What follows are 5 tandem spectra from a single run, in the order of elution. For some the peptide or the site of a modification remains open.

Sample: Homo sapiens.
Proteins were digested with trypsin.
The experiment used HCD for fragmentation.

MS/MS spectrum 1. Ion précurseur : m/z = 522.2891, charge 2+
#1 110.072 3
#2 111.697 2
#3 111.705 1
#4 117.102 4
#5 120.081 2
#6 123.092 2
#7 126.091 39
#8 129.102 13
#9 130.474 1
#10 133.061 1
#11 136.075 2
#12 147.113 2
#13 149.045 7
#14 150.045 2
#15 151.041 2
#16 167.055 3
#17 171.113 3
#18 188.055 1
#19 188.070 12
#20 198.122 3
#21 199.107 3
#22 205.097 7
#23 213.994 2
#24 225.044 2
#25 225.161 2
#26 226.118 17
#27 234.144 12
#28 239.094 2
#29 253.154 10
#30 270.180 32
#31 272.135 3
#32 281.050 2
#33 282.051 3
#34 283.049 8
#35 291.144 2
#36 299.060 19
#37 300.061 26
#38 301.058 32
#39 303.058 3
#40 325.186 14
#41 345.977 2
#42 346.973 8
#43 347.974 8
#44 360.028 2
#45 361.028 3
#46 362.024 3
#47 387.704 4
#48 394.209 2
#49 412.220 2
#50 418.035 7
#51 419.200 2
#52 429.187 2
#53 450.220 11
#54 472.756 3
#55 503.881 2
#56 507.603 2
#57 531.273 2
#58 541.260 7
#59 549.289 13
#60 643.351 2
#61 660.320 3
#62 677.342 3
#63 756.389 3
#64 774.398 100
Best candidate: (ac)-VKPQVSESK
Probability correct: 0.85
Also possible: VK(ac)PQVSESK, 0.15
Monoisotopic mass: 1042.5659 Da
Error: -2.1 ppm
Matched intensity: 46%
Source protein: Acyl-coenzyme A thioesterase 8 (ACOT8, O14734)
Precursor neutral mass: 1042.564 Da
Peak identities (first sequence):
| m/z | ion |
|---|---|
| 129.102 | y1-H2O |
| 147.113 | y1 |
| 234.144 | y2 |
| 253.154 | b2-NH3 |
| 270.180 | b2 |
| 325.186 | PQV internal |
| 387.704 | y7++ |
| 412.220 | PQVS internal |
| 450.220 | y4 |
| 531.273 | y5-H2O |
| 541.260 | PQVSE internal |
| 549.289 | y5 |
| 660.320 | y6-NH3 |
| 677.342 | y6 |
| 756.389 | y7-H2O |
| 774.398 | y7 |

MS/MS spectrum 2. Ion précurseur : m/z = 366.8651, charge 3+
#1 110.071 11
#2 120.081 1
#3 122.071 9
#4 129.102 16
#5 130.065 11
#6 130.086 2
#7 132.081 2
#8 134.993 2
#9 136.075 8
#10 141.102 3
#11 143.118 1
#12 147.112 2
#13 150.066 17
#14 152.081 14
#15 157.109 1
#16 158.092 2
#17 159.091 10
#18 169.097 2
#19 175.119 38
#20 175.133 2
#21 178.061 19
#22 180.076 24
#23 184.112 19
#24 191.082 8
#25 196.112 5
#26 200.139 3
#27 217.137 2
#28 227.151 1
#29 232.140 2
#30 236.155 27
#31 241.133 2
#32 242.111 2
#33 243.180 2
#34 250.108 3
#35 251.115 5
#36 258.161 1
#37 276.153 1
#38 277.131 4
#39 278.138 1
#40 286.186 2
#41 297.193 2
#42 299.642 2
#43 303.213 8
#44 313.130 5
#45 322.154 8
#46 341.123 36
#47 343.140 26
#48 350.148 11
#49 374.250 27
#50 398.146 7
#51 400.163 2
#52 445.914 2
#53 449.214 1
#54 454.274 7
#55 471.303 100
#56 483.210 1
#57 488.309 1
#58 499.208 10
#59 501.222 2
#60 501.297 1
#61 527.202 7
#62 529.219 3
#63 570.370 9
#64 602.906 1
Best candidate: (ac)-HYWVPAKR
Probability correct: 0.99
Monoisotopic mass: 1097.5770 Da
Error: -3.3 ppm
Matched intensity: 62%
Source protein: Acyl-coenzyme A thioesterase 8 (ACOT8, O14734)
Precursor neutral mass: 1097.573 Da
Peak identities:
| m/z | ion |
|---|---|
| 110.071 | immonium H |
| 136.075 | immonium Y |
| 141.102 | PA-CO internal |
| 152.081 | a1 |
| 157.109 | y1-H2O |
| 158.092 | y1-NH3 |
| 159.091 | immonium W |
| 169.097 | PA internal |
| 175.119 | y1 |
| 180.076 | b1 |
| 200.139 | AK internal |
| 236.155 | y4++ |
| 286.186 | y2-NH3 |
| 297.193 | PAK internal |
| 303.213 | y2 |
| 322.154 | YW-CO internal |
| 343.140 | b2 |
| 350.148 | YW internal |
| 374.250 | y3 |
| 449.214 | YWV internal |
| 454.274 | y4-NH3 |
| 471.303 | y4 |
| 501.222 | a3 |
| 529.219 | b3 |
| 570.370 | y5 |

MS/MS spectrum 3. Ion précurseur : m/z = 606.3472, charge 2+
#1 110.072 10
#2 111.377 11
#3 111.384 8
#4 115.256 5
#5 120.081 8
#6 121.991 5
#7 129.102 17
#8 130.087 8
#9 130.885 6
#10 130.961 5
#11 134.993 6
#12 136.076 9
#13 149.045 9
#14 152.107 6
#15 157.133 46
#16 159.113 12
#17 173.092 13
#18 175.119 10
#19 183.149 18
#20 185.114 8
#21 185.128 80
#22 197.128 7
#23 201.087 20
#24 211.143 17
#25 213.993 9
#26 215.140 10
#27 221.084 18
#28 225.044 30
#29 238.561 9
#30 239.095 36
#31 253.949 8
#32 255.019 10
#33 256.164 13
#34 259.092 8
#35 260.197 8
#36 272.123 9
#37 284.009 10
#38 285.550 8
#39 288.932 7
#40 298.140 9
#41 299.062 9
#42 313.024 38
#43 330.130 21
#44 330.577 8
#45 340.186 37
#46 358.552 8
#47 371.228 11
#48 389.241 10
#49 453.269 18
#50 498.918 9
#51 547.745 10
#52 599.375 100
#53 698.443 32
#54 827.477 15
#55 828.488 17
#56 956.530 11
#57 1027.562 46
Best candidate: IAAQ(deam)EVPIEIK
Probability correct: 0.99
Monoisotopic mass: 1210.6809 Da
Error: -0.9 ppm
Matched intensity: 60%
Source protein: Acyl-coenzyme A thioesterase 8 (ACOT8, O14734)
Precursor neutral mass: 1210.680 Da
Peak identities:
| m/z | ion |
|---|---|
| 129.102 | y1-H2O |
| 130.087 | y1-NH3 |
| 157.133 | a2 |
| 173.092 | AQ(deam)-CO internal |
| 183.149 | PI-CO internal |
| 185.128 | b2 |
| 197.128 | VP internal |
| 201.087 | AQ(deam) internal |
| 211.143 | PI internal |
| 256.164 | b3 |
| 259.092 | Q(deam)E internal |
| 260.197 | y2 |
| 272.123 | AAQ(deam) internal |
| 330.130 | AQ(deam)E internal |
| 340.186 | PIE internal |
| 371.228 | y3-H2O |
| 389.241 | y3 |
| 453.269 | PIEI internal |
| 599.375 | y5 |
| 698.443 | y6 |
| 827.477 | y7 |
| 956.530 | y8 |
| 1027.562 | y9 |

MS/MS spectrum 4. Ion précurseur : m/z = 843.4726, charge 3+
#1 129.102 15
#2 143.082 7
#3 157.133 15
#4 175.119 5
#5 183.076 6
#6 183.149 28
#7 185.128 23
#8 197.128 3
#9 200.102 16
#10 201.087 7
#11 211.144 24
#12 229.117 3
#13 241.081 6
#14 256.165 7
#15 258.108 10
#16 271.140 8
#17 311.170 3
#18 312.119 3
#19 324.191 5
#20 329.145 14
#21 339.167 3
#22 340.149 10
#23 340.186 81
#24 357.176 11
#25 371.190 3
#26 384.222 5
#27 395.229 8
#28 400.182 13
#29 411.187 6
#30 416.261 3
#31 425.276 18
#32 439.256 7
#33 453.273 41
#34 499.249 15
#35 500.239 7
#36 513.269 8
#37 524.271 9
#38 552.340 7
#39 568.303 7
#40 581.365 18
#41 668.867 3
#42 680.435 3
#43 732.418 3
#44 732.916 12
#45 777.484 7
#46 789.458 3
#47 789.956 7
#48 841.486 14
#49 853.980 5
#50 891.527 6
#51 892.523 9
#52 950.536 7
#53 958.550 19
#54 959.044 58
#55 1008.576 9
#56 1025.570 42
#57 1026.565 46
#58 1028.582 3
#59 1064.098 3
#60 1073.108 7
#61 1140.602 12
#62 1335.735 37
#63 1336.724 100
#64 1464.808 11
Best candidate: IAAQEVPIEIKPVN(deam)PSPLSQLQR
Probability correct: 0.98
Monoisotopic mass: 2527.4010 Da
Error: -2.0 ppm
Matched intensity: 66%
Source protein: Acyl-coenzyme A thioesterase 8 (ACOT8, O14734)
Precursor neutral mass: 2527.396 Da
Peak identities:
| m/z | ion |
|---|---|
| 157.133 | a2 |
| 175.119 | y1 |
| 185.128 | b2 |
| 256.165 | b3 |
| 271.140 | AAQ internal |
| 329.145 | AQE internal |
| 339.167 | QEV-H2O internal |
| 340.186 | PIE internal |
| 357.176 | QEV internal |
| 384.222 | b4 |
| 395.229 | PSPL internal |
| 400.182 | AAQE internal |
| 416.261 | y3 |
| 439.256 | EVPI internal |
| 453.273 | PIEI internal |
| 513.269 | b5 |
| 581.365 | PIEIK internal |
| 668.867 | y12++ |
| 732.916 | y13++ |
| 789.458 | y14++ |
| 841.486 | y7 |
| 853.980 | y15++ |
| 950.536 | y17-NH3++ |
| 959.044 | y17++ |
| 1008.576 | y18++ |
| 1025.570 | y9 |
| 1026.565 | y9 iso1 |
| 1064.098 | y19-H2O++ |
| 1073.108 | y19++ |
| 1140.602 | y10 |
| 1336.724 | y12 |
| 1464.808 | y13 |

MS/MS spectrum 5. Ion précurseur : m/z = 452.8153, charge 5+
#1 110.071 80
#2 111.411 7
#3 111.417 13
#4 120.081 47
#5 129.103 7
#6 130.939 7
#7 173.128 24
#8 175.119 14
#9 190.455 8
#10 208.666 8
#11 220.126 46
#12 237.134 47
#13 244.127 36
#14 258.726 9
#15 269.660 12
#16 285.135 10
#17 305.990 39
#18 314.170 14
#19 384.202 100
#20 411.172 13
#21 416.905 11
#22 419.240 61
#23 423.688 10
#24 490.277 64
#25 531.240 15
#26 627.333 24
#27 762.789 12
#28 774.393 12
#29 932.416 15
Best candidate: VHFM(ox)VSLDHSMWFHAPFR
Probability correct: 0.70
Also possible: VHFMVSLDHSM(ox)WFHAPFR, 0.20
Source protein: Acyl-coenzyme A thioesterase 8 (ACOT8, O14734)
Precursor neutral mass: 2259.040 Da
Peak identities (first sequence):
| m/z | ion |
|---|---|
| 110.071 | immonium H |
| 120.081 | immonium F |
| 175.119 | y1 |
| 237.134 | b2 |
| 285.135 | HF internal |
| 314.170 | y5++ |
| 384.202 | b3 |
| 419.240 | y3 |
| 490.277 | y4 |
| 531.240 | b4 |
| 627.333 | y5 |
| 774.393 | y6 |